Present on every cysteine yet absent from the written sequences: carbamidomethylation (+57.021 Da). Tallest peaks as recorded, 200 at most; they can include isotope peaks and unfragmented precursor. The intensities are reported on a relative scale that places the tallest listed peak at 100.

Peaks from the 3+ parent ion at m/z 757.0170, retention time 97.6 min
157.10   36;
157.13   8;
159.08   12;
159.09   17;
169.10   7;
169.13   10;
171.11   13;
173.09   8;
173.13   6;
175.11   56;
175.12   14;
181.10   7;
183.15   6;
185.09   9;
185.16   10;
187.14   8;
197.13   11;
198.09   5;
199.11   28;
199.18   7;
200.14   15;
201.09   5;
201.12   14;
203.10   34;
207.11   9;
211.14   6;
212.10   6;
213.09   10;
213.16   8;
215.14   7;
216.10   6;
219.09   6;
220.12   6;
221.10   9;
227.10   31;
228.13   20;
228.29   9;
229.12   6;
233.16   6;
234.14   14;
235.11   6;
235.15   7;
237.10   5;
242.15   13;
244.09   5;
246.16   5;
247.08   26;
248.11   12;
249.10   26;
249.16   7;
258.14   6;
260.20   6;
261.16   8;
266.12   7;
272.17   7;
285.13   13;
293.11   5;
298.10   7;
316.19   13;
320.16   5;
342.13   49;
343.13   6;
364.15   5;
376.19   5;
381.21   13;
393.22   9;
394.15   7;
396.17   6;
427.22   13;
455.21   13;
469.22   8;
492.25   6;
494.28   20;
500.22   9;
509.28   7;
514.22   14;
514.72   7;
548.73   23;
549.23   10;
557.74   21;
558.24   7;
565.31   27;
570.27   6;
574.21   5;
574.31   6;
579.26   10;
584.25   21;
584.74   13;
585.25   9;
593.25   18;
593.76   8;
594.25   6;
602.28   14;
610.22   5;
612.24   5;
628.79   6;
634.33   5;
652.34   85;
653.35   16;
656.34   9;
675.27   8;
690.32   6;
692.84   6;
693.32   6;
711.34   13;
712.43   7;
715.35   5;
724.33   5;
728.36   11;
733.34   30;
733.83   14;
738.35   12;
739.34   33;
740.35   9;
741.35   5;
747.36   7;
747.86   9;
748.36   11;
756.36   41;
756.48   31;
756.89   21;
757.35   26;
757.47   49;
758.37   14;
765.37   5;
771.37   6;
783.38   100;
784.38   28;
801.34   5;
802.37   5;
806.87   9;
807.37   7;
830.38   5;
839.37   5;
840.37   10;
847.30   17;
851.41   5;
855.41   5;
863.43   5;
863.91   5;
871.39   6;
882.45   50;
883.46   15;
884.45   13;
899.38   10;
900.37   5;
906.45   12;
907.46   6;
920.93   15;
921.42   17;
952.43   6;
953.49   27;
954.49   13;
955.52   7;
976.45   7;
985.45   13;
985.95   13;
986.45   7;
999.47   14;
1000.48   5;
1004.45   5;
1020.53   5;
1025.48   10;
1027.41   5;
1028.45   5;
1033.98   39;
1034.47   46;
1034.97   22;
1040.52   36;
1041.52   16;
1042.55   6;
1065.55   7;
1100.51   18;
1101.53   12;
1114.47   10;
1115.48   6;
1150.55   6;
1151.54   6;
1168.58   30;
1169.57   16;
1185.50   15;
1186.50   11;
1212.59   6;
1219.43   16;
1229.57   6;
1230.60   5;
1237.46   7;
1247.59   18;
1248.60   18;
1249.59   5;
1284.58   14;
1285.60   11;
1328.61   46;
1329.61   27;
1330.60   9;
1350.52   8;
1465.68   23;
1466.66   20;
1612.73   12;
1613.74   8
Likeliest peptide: TTPEDIFHCQSAVMSATFAR
Estimated confidence: very high, 99%
Competing matches: nothing close
Chemical formula: C97H149N27O32S2
Theoretical neutral mass: 2268.0303 Da
Precursor error: -0.5 ppm
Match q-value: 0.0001
Protein's organism: Bombyx mori
Neutral mass: 2268.029 Da
Order taken from the database: A19-R20
Explained peaks:
783.38	y7
652.34	y6
175.11	a2
882.45	y8
342.13	internal PED
1034.47	y18++ M+1
1328.61	y12
1033.98	y18++
1040.52	y10
203.10	b2
739.34	internal PEDIFH
733.34	y13++
1168.58	y11
784.38	y7 M+1
1329.61	y12 M+1
953.49	y9
565.31	y5
1465.68	y13
1034.97	y18++ M+2
494.28	y4
921.42	y16++ M+1
653.35	y6 M+1
1041.52	y10 M+1
883.46	y8 M+1
920.93	y16++
602.28	internal PEDIF
455.21	internal PEDI
954.49	y9 M+1
985.95	y17++ M+1
985.45	y17++
1612.73	y14
1025.48	y18-NH3++
740.35	internal PEDIFH M+1
393.22	y3
806.87	y14++
185.09	b2-H2O
1613.74	y14 M+1
807.37	y14++ M+1
986.45	y17++ M+2
976.45	y17-H2O++
258.14	internal SAV
1151.54	y11-NH3
1150.55	y11-H2O
343.13	internal PED M+1
765.37	y7-H2O
246.16	y2
863.43	y15++
320.16	internal ATF
376.19	y3-NH3
741.35	internal PEDIFH M+2
724.33	y13-H2O++
634.33	y6-H2O

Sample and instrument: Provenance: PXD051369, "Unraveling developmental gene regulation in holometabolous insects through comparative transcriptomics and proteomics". Organism(s): Bombyx mori. Conditions of this sample: material: whole animal; time: egg, freshly laid (white); stage: egg. Cleaved with trypsin. Spectra from Orbitrap Exploris 480, fragmentation method HCD.